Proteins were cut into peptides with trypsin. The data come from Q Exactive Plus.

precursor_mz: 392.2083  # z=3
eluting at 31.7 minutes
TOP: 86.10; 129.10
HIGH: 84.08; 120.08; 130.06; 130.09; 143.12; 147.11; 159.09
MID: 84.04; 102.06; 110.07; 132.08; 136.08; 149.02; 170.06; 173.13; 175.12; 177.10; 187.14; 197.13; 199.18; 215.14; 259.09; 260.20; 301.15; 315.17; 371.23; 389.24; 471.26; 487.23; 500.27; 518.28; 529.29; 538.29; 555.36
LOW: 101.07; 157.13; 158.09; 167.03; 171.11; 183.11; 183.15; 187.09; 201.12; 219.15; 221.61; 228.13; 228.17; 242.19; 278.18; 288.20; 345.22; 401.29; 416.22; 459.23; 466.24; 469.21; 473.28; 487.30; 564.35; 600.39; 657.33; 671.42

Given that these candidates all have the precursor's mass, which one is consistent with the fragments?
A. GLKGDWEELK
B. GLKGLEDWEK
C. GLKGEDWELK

(A)

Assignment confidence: 0.99
Explained peaks: {"84.04": "Imm-E-H2O", "84.08": "Imm-K-NH3", "86.10": "Imm-L/I", "102.06": "Imm-E", "129.10": "y1-H2O", "130.09": "y1-NH3", "143.12": "a2", "147.11": "y1", "159.09": "Imm-W", "171.11": "b2", "242.19": "y2-H2O", "260.20": "y2", "301.15": "internal KGD", "371.23": "y3-H2O", "389.24": "y3", "471.26": "b5", "487.23": "internal KGDW", "500.27": "y4-H2O", "518.28": "y4", "657.33": "b6"}